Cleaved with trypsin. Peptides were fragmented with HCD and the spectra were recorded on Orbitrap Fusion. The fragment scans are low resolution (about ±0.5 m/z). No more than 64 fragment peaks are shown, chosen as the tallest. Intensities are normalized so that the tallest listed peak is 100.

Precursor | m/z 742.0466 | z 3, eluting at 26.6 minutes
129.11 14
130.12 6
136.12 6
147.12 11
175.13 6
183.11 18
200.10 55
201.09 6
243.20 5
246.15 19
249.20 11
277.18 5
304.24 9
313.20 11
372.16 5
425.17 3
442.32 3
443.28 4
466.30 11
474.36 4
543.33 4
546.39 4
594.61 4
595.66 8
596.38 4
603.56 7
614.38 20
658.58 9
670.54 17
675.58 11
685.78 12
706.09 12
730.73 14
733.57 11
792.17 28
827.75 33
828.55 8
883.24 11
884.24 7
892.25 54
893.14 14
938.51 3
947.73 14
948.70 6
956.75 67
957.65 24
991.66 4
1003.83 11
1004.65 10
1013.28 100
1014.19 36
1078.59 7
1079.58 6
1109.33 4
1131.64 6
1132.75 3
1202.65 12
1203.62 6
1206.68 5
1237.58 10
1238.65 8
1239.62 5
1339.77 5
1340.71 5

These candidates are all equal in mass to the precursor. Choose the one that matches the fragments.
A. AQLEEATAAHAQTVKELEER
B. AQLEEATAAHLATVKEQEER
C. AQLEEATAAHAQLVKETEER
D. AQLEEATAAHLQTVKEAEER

It's A: AQLEEATAAHAQTVKELEER. Matched fragment ions of the b and y series: 18 for A, 16 for B, 16 for C and 14 for D.

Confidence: 0.99
Explained peaks: y1 at 175.13, b2-NH3 at 183.11, b2 at 200.10, y2 at 304.24, b3 at 313.20, b4-NH3 at 425.17, b4 at 442.32, a5 at 543.33, y4 at 546.39, a6 at 614.38, y11^2+ at 670.54, y12^2+ at 706.09, y14^2+ at 792.17, y15^2+ at 827.75, y16^2+ at 892.25, y17^2+ at 956.75, y18^2+ at 1013.28, y9 at 1131.64, y9 isotope at 1132.75, y10 at 1202.65, y11 at 1339.77, y11 isotope at 1340.71